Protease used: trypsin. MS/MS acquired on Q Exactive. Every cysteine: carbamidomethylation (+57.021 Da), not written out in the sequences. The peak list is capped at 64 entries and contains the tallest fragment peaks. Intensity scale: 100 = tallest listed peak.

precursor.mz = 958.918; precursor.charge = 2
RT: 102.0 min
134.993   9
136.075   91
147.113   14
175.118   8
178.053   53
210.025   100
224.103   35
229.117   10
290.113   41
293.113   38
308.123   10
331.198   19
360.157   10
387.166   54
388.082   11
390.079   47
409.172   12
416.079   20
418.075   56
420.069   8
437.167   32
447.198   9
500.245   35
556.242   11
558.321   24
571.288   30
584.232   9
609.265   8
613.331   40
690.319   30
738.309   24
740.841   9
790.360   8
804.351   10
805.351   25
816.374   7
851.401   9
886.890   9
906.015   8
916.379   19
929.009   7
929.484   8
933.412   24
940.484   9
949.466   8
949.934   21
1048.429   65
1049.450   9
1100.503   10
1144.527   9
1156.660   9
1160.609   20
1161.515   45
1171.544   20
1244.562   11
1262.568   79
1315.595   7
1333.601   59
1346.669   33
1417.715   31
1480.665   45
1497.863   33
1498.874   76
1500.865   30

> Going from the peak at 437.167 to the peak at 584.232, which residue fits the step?
A gap of 147.065 fits phenylalanine (F), residue mass 147.068.

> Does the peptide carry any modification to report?
No, none to report.

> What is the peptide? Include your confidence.
GSYEFATIDQDKDHFGS (99%)

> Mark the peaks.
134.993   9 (?)
136.075   91 (imm Y)
147.113   14 (?)
175.118   8 (?)
178.053   53 (?)
210.025   100 (?)
224.103   35 (?)
229.117   10 (?)
290.113   41 (b3-H2O+)
293.113   38 (?)
308.123   10 (b3+)
331.198   19 (?)
360.157   10 (?)
387.166   54 (?)
388.082   11 (?)
390.079   47 (?)
409.172   12 (a4+)
416.079   20 (?)
418.075   56 (?)
420.069   8 (?)
437.167   32 (b4+)
447.198   9 (y4+)
500.245   35 (?)
556.242   11 (a5+)
558.321   24 (?)
571.288   30 (?)
584.232   9 (b5+)
609.265   8 (?)
613.331   40 (?)
690.319   30 (y6+)
738.309   24 (b7-H2O+)
740.841   9 (y13++)
790.360   8 (?)
804.351   10 (b14++)
805.351   25 (y7+)
816.374   7 (?)
851.401   9 (b8-H2O+)
886.890   9 (y15++)
906.015   8 (?)
916.379   19 (y8-NH3+)
929.009   7 (?)
929.484   8 (?)
933.412   24 (y8+)
940.484   9 (?)
949.466   8 (?)
949.934   21 (?)
1048.429   65 (y9+)
1049.450   9 (?)
1100.503   10 (?)
1144.527   9 (?)
1156.660   9 (?)
1160.609   20 (?)
1161.515   45 (y10+)
1171.544   20 (?)
1244.562   11 (y11-H2O+)
1262.568   79 (y11+)
1315.595   7 (y12-H2O+)
1333.601   59 (y12+)
1346.669   33 (?)
1417.715   31 (?)
1480.665   45 (y13+)
1497.863   33 (?)
1498.874   76 (?)
1500.865   30 (?)

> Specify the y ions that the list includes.
y4, y6, y7, y8, y9, y10, y11, y12, y13 and y15.

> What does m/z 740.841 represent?
Identity of m/z 740.841: y13++ - the last 13 residues (FATIDQDKDHFGS), charge 2+.

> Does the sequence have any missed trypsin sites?
The peptide has 1, after K12.